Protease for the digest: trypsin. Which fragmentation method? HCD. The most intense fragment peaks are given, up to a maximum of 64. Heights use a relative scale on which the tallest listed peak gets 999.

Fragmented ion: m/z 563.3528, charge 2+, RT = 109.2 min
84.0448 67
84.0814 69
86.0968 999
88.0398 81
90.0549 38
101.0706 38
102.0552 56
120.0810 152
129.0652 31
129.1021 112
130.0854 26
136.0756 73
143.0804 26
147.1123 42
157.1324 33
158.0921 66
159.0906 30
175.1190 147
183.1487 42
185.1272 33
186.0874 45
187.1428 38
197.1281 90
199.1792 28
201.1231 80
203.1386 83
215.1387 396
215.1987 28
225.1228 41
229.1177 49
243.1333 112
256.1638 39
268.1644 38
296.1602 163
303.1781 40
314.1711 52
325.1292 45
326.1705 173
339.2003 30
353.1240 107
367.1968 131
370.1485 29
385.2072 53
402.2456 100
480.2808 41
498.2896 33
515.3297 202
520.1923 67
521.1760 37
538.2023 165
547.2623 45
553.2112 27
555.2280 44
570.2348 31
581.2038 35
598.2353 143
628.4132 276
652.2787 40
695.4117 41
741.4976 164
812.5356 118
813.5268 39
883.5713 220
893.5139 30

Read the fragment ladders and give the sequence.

Precursor m/z = 563.3528, charge = 2+, neutral mass = 1124.691 Da.

y series | from C-terminus | start H2O + H+ (19.018):
y1 175.1190: +156.1012 = R
y2 303.1781: +128.0591 = Q
y3 402.2456: +99.0675 = V
y4 515.3297: +113.0841 = L/I
y5 628.4132: +113.0835 = L/I
y6 741.4976: +113.0844 = L/I
y7 812.5356: +71.0380 = A
y8 883.5713: +71.0357 = A
Remaining mass between the last y ion and MH+: 242.13 = a gap that may be E + L/I, or K + N (this step gives no order)

b-ion series, N-terminus onward, starting at 1.007 (a proton):
b2 243.1333: +242.1260 = a gap that may be E + L/I, or K + N (this step gives no order)
b3 314.1711: +71.0378 = A
b4 385.2072: +71.0361 = A
b5 498.2896: +113.0824 = L/I

Together the steps give [gap 242.1260]AALLLVQR, with each open stretch written as its mass. L is written for L/I.

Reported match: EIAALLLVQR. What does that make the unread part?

242.1260 Da is EI, whose residues add up to 242.127.
The peptide's calculated mass is 1124.692 Da.

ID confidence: almost certain
Labelled peaks:
m/z 84.0448: Imm-E-H2O
m/z 86.0968: Imm-L/I
m/z 101.0706: Imm-Q
m/z 102.0552: a1
m/z 143.0804: int. AA
m/z 157.1324: int. IA-CO
m/z 158.0921: y1-NH3
m/z 175.1190: y1
m/z 185.1272: int. IA
m/z 215.1387: a2
m/z 225.1228: b2-H2O
m/z 243.1333: b2
m/z 256.1638: int. IAA
m/z 296.1602: b3-H2O
m/z 303.1781: y2
m/z 314.1711: b3
m/z 367.1968: b4-H2O
m/z 385.2072: b4
m/z 402.2456: y3
m/z 480.2808: b5-H2O
m/z 498.2896: b5
m/z 515.3297: y4
m/z 628.4132: y5
m/z 741.4976: y6
m/z 812.5356: y7
m/z 883.5713: y8